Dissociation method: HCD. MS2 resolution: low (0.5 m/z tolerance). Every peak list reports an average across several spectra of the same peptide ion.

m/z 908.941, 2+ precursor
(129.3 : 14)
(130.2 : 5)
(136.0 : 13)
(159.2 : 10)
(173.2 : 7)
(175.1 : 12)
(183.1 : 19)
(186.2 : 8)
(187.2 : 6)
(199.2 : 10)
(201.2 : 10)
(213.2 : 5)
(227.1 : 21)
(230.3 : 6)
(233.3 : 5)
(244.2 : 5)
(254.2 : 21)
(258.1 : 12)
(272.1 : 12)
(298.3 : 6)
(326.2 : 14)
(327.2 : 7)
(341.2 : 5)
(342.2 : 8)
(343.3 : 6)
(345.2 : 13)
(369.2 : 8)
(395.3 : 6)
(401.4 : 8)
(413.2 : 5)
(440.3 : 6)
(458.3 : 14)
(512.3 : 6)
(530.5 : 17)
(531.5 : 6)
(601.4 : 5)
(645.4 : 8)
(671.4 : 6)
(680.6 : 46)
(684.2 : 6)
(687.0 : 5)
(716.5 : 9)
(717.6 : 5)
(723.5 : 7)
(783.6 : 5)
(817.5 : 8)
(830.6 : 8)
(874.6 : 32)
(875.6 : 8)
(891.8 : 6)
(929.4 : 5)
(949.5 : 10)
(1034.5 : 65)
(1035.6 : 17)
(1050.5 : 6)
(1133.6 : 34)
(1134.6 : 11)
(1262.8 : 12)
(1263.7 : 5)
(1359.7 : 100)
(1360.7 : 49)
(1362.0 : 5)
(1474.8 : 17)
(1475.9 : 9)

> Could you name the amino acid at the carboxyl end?
R, that is, arginine.

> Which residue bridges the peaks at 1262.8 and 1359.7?
Between the peaks lies a gap of 96.9, matching proline (P), for which the residue mass is 97.1.

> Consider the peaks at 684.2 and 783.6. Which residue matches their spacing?
For a gap of 99.4, the match is valine (V), with residue mass 99.1.

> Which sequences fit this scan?
LSAADPEVC[+57.0215]GTADELLR [very high, 99%]

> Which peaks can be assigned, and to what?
[(1359.7, "y12"), (1034.5, "y9"), (1360.7, "y12 M+1"), (680.6, "y12^2+"), (1133.6, "y10"), (874.6, "y8"), (254.2, "b3-H2O"), (183.1, "b2-H2O"), (1474.8, "y13"), (530.5, "y4"), (1035.6, "y9 M+1"), (458.3, "b5"), (326.2, "b4-NH3"), (1262.8, "y11"), (272.1, "b3"), (175.1, "y1"), (1134.6, "y10 M+1"), (201.2, "b2"), (1475.9, "y13 M+1"), (716.5, "y6"), (645.4, "y5"), (401.4, "y3"), (875.6, "y8 M+1"), (817.5, "y7"), (173.2, "a2"), (440.3, "b5-H2O"), (531.5, "y4 M+1"), (684.2, "b7"), (671.4, "y12-H2O^2+"), (512.3, "y4-H2O"), (783.6, "b8"), (1263.7, "y11 M+1"), (244.2, "a3"), (717.6, "y6 M+1")]